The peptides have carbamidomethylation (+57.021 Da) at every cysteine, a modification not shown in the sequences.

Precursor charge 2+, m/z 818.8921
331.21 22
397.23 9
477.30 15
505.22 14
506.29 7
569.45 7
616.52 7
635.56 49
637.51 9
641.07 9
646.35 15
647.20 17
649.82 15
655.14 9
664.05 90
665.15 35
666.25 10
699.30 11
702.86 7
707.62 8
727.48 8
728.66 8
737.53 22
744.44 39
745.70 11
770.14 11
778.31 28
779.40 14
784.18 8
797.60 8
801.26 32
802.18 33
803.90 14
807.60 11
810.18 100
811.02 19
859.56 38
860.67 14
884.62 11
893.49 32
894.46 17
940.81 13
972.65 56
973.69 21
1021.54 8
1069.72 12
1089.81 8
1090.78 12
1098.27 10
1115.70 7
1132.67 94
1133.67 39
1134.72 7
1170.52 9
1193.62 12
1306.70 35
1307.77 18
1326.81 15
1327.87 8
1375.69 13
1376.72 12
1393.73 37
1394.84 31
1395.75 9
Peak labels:
ion	m/z
y3	331.21
a4	477.30
b4	505.22
y6	616.52
y11++	635.56
y12++	664.05
y7-NH3	727.48
y7	744.44
b6	778.31
b6 isotope	779.40
parent-H2O++	810.18
y8	859.56
y8 isotope	860.67
b7	893.49
b7 isotope	894.46
y9	972.65
y9 isotope	973.69
b8	1021.54
y10-NH3	1115.70
y10	1132.67
y10 isotope	1133.67
b10	1193.62
b11	1306.70
b11 isotope	1307.77
y12	1326.81
y12 isotope	1327.87
b12-H2O	1375.69
b12	1393.73
b12 isotope	1394.84
Possible sequences:
1. YFGHCIDQTALSPK | 0.99
Precursor error: -1.1 ppm | Explained intensity: 66% | Protein: DNA polymerase III PolC-type (polC, A6QGG4) | Observed mass: 1635.770 Da | Residues the ladder does not order: Y1-F2, T9-A10, P13-K14

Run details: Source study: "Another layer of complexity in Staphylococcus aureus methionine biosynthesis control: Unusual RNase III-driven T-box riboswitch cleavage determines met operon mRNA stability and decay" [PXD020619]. Biological source: Staphylococcus aureus subsp. aureus str. Newman. Sample conditions: strain: Newman; material: cells; medium: chemically defined medium without methionine; treatment: methionine addition after methionine deprivation; dose: 10 mM methionine; time: 240 min after methionine addition; method: Orbitrap Elite, label-free. Proteins were subjected to digestion with trypsin. The method of fragmentation was CID. Fragment tolerance: 0.5 m/z.